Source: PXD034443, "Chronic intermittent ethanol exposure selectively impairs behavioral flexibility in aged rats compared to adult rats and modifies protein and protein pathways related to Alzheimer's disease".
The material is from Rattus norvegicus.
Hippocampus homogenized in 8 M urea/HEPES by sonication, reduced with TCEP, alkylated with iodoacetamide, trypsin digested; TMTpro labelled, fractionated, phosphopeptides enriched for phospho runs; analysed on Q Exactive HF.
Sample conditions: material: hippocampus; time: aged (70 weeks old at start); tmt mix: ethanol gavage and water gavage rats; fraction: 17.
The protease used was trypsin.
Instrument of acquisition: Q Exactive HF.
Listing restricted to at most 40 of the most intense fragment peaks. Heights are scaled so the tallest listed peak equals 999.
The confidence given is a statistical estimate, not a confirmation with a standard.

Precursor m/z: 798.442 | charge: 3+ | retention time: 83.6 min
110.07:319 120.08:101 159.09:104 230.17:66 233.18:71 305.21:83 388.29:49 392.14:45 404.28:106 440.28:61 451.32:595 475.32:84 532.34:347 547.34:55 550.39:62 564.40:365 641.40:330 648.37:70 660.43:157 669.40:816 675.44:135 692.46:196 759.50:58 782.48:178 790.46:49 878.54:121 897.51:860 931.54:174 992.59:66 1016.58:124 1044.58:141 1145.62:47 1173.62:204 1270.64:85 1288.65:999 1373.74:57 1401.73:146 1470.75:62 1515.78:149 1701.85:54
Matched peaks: y1 +K[TMTpro] 451.32, y2 +I 564.40, y3 +Q 692.46, y4 +W 878.54, y5 +N 992.59, b1 +[TMTpro]-V 404.28, b2 +A 475.32, b3 +G 532.34, b4 +H 669.40, b5 +I 782.48, b6 +D 897.51, b7 +F 1044.58, b8 +E 1173.62, b9 +D 1288.65, b10 +L 1401.73, b11 +N 1515.78, b12 +W 1701.85, y3-NH3 675.44, b9-H2O 1270.64, a4 641.40, a7 1016.58, a8 1145.62, a10 1373.74, int(DFE) 392.14, H immonium 110.07, F immonium 120.08, W immonium 159.09, tag ion 305.21
Putative peptide: [TMTpro]-VAGHIDFEDLNWQIK[TMTpro]
Posterior probability: 0.99
Modifications: a TMTpro tag on the N-terminus and a TMTpro tag on K15; Formula: C98[13C]14H171N23[15N]4O30; Matched intensity: 88%; Bonds covered: 14 of 14; Neutral mass: 2392.304 Da; Cleavage: one end was not made by the enzyme